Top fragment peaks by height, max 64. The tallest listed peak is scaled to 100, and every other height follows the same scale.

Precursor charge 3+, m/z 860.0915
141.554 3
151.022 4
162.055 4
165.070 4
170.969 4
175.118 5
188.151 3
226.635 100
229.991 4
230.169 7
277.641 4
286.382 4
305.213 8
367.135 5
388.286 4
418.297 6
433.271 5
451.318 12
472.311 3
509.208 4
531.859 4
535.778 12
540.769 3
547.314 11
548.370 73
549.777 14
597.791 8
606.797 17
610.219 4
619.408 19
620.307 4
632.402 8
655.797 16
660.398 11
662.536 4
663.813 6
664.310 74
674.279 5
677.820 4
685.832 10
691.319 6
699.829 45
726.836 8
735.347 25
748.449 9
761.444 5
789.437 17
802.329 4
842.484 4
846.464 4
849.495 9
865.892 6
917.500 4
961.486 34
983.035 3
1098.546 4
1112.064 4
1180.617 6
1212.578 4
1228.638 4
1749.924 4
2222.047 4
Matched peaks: y1 (451.32), y2 (548.37), y3 (619.41), y4 (748.45), y5 (849.50), y8 (1180.62), b1 (433.27), b2 (547.31), b3 (660.40), b4 (789.44), b5 (846.46), b6 (961.49), b7 (1098.55), b7++ (549.78), b8 (1212.58), b8++ (606.80), b9++ (664.31), b10++ (699.83), b11++ (735.35), b7-H2O++ (540.77), b8-H2O++ (597.79), b9-NH3++ (655.80), b10-NH3++ (691.32), b11-NH3++ (726.84), a3 (632.40), a4 (761.44), int. DHN (367.14), intact tag (305.21)
Best hit: (tmtpro)-QNLEGDHNDAAMETEAPK(tmtpro), probability 99%
Modified residues: a TMTpro tag on the N-terminus and a TMTpro tag on K18
Formula: C95[13C]14H174N26[15N]4O39S
Intensity explained: 65%
Bond coverage: 16 of 17
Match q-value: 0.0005
Observed mass: 2577.253 Da

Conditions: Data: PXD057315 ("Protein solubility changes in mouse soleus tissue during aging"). organism=Mus musculus. The sample: run type: fraction series; material: soleus muscle; fraction: 30. Enzymatic digestion was performed using trypsin. Fragmentation was carried out by HCD, with Orbitrap Exploris 480 as the instrument.